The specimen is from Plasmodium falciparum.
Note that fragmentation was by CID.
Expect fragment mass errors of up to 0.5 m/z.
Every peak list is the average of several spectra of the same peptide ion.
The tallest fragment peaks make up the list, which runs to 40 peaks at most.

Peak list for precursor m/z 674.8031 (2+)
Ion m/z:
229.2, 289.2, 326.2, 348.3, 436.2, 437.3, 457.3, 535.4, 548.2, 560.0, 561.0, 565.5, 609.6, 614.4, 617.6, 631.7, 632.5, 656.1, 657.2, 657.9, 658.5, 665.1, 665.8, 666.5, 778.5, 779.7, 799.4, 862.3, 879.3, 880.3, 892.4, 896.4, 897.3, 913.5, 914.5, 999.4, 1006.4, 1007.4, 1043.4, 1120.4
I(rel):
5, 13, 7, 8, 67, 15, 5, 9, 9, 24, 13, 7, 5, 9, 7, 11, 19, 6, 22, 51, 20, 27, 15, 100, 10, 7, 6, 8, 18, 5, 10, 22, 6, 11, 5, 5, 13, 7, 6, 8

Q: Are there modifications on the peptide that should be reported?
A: No, nothing to report.

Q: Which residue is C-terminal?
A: Arginine, R.

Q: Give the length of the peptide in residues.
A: Residue count: 11.

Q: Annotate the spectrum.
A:
289.2,y2
436.2,y3
535.4,y4
778.5,y6
892.4,y7
1006.4,y8
1120.4,y9
229.2,b2
457.3,b4
913.5,b8
326.2,b3-NH3
896.4,b8-NH3
1043.4,b9-NH3
665.8,prec-H2O 2+
437.3,y3 isotope
897.3,b8-NH3 isotope
914.5,b8 isotope
1007.4,y8 isotope

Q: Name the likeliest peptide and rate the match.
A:
- NNNNNENVFNR (prob. 99%)

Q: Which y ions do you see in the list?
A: y2, y3, y4, y6, y7, y8 and y9.

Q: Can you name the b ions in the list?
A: b2, b4 and b8.